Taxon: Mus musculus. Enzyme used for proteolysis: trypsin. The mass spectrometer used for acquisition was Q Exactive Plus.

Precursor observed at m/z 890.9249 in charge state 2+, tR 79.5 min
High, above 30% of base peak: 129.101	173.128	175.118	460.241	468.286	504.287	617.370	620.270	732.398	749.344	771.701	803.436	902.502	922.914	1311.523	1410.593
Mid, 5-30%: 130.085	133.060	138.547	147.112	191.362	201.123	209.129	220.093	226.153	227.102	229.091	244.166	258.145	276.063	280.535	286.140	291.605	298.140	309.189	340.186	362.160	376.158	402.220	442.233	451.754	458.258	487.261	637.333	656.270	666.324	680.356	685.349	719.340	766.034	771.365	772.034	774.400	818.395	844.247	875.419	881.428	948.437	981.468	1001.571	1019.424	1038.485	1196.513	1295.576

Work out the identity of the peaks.
* 147.112 = y1
* 460.241 = y4
* 620.270 = y5
* 719.340 = y6
* 818.395 = y7
* 981.468 = y8
* 1038.485 = y9
* 1295.576 = y11
* 201.123 = b2
* 129.101 = y1-H2O
* 130.085 = y1-NH3
* 258.145 = y2-H2O
* 442.233 = y4-H2O
* 298.140 = b3-H2O
* 173.128 = a2
* 286.140 = int. DGL

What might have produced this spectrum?
TVDGLEQGYVVC(cam)PSEK (near certain, 99%)

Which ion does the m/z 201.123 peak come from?
That's b2 at m/z 201.123, in other words the first 2 residues (TV), charge 1+.